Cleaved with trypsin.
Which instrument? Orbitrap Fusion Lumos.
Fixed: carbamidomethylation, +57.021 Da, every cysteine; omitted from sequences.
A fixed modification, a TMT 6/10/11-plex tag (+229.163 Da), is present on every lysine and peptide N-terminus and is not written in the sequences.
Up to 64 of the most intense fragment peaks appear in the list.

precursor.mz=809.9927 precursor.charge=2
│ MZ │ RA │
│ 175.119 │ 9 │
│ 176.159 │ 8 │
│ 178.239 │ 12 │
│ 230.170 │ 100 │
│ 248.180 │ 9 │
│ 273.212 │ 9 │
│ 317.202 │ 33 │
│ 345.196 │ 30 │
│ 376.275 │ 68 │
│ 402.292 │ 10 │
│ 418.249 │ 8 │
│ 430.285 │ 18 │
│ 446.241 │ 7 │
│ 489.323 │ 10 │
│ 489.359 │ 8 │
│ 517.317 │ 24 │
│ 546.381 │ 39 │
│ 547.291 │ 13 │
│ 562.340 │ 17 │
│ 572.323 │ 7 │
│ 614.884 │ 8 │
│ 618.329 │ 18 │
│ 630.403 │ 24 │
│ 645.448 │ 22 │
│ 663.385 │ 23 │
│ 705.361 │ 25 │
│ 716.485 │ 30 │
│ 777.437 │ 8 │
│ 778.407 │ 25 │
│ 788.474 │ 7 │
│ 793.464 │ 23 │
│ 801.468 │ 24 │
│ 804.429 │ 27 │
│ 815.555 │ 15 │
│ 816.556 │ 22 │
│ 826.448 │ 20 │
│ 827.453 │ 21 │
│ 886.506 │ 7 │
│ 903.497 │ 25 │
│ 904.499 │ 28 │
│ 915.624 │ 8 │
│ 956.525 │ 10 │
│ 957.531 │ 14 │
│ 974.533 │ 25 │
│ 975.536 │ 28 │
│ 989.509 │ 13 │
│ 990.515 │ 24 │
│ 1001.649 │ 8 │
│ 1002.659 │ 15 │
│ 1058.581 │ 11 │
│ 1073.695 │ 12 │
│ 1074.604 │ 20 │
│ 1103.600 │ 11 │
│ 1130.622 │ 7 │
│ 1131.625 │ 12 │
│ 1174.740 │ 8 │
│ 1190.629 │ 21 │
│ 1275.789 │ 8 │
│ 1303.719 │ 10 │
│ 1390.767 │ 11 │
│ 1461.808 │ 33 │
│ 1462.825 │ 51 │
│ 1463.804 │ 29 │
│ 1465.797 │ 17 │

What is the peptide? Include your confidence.
DTTASVVAVGLK (almost certain, 99%)

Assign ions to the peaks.
230.17 whole tag, 317.20 a1, 345.20 b1, 376.28 y1, 418.25 a2, 446.24 b2, 489.36 y2, 546.38 y3, 547.29 b3, 618.33 b4, 645.45 y4, 705.36 b5, 716.49 y5, 804.43 b6, 815.56 y6, 903.50 b7, 904.50 b7 M+1, 956.53 b8-H2O, 974.53 b8, 975.54 b8 M+1, 1001.65 y8, 1130.62 b10
Probable co-eluting peptide: SISLYYTGEK (2+), giving 430.29 b2, 517.32 b3, 562.34 y3, 630.40 b4, 663.39 y4, 793.46 b5, 826.45 y5, 989.51 y6